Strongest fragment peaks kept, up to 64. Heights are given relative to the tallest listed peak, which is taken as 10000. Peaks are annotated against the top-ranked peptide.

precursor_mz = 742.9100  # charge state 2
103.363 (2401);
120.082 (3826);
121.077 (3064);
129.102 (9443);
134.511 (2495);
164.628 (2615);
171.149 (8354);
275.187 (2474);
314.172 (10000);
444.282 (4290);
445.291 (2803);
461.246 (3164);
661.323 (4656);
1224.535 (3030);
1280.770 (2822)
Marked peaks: 461.246 = y3 +KWQ; 661.323 = y5 +AE; 314.172 = b3 +VVD; 171.149 = a2
Best match: VVDLANLVAEKWQ
P(correct): 0.90
Modifications: none | Chemical formula: C68H109N17O20 | Theoretical neutral mass: 1483.8035 Da | Matched intensity: 40%

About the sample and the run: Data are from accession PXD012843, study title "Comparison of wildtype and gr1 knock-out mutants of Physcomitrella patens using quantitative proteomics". The biological source of the sample is Physcomitrium patens. Recorded for this sample: material: protonema; treatment: high light; time: 1 h; mixed genotypes: wild type background (plastid roGFP2 sensor line) and gr1 knockout. The protease here was trypsin. Setup: Q Exactive, HCD.